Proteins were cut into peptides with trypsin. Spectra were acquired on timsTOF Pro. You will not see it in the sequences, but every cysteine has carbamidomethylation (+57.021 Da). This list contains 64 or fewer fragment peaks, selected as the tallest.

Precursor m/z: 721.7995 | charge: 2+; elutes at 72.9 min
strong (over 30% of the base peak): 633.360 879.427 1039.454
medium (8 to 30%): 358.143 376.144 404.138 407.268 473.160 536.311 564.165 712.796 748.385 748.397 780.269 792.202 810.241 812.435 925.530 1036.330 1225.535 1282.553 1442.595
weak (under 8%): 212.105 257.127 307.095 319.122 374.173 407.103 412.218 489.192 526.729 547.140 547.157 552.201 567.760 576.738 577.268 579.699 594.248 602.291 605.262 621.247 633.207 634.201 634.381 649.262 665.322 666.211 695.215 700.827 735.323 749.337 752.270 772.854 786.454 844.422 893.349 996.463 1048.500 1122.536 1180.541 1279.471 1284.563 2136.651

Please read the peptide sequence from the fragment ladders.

The precursor has m/z 721.7995 and charge 2+, which gives a neutral mass of 1441.584 Da.

y ladder as read from the C-terminus, with water plus a proton (19.018) as the base:
y ion 407.268: +388.250 = a gap (residues unknown)
y ion 536.311: +129.043 = E
y ion 633.360: +97.049 = P
y ion 748.385: +115.025 = D
y ion 879.427: +131.042 = M
y ion 1039.454: +160.027 = C(+57.02)
y ion 1225.535: +186.081 = W
y ion 1282.553: +57.018 = G
From the final y ion to the whole peptide (MH+): 160.04 = C(+57.02)

b series (read from the N-terminus; start 1.007, a proton):
b ion 404.138: +403.131 = a gap (residues unknown)
b ion 564.165: +160.027 = C(+57.02)
b ion 695.215: +131.050 = M
b ion 810.241: +115.026 = D
b ion 1036.330: +226.089 = maybe E + P; order not shown
From: last b ion; to: whole peptide (MH+ - H2O); difference: 388.25 = a gap (residues unknown)

These singly charged ions give only part of the sequence: CGWCMDPE<388.250>.

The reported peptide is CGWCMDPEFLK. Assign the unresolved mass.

Gap 388.250 -> FLK (388.247)
Whole peptide: calculated 1441.583 Da, measured 1441.584.

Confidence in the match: 99%
Peak labels:
* 407.268 = y3+
* 536.311 = y4+
* 633.360 = y5+
* 748.385 = y6+
* 879.427 = y7+
* 1039.454 = y8+
* 1225.535 = y9+
* 1282.553 = y10+
* 404.138 = b3+
* 564.165 = b4+
* 695.215 = b5+
* 810.241 = b6+
* 1036.330 = b8+
* 376.144 = a3+
* 712.796 = precursor-H2O++
* 1442.595 = precursor+
* 374.173 = internal PEF
* 407.103 = internal CMD